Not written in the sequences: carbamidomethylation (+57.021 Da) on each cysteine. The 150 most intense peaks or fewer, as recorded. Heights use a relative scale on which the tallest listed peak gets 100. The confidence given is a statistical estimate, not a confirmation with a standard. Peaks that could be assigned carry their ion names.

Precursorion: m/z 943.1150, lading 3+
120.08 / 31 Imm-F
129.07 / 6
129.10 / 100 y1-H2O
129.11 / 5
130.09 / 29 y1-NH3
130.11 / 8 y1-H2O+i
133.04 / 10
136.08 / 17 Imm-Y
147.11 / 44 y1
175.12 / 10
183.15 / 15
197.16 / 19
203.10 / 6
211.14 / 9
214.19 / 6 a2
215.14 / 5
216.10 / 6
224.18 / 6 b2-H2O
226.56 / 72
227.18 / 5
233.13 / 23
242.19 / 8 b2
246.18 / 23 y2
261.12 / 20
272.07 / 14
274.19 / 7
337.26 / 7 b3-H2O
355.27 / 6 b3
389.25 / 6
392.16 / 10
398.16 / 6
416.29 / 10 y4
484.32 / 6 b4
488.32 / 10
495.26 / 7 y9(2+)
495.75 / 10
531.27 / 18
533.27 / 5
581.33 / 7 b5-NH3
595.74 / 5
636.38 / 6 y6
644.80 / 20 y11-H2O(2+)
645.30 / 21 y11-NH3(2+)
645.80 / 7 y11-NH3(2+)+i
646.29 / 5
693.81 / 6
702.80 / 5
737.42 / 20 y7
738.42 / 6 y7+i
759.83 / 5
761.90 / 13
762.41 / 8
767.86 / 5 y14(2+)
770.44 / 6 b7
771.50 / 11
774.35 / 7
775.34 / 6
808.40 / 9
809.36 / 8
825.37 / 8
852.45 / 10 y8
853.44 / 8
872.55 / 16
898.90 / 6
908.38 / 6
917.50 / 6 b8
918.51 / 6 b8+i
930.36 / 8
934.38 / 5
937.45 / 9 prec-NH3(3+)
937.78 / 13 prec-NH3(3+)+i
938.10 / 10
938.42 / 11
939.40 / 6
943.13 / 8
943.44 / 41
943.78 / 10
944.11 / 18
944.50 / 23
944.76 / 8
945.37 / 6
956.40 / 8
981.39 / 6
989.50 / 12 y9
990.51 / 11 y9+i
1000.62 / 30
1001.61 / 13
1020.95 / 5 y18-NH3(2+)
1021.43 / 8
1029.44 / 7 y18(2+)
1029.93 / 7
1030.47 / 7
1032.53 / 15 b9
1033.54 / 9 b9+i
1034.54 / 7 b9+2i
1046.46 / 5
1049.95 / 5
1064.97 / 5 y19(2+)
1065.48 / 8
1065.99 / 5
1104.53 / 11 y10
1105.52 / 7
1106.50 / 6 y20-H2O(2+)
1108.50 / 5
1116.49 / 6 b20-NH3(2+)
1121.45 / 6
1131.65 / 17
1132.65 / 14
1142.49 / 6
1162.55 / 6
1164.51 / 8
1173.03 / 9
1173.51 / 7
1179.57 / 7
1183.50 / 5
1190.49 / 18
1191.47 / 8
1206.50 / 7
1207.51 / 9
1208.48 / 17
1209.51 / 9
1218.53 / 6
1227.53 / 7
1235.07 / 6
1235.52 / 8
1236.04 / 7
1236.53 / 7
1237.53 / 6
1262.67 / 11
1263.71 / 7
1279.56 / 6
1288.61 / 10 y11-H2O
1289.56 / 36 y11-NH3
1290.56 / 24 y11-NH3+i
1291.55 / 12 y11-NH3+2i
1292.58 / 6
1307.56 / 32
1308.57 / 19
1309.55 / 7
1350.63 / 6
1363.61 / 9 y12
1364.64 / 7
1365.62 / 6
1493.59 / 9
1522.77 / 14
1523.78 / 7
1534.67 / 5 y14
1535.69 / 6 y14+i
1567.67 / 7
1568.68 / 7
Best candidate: KLLENTAFDFNGNGW(ox)DHDTGYGLVK
Estimated confidence: favoured, 70%
Measured neutral mass: 2826.323 Da

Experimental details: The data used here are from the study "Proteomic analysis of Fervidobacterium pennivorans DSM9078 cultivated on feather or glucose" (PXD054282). The material is from Fervidobacterium pennivorans DSM 9078. Sample details: strain: DSM 9078; genome: CP003260. The proteins underwent trypsin digestion. The mass spectrometer used for acquisition was Orbitrap Exploris 480.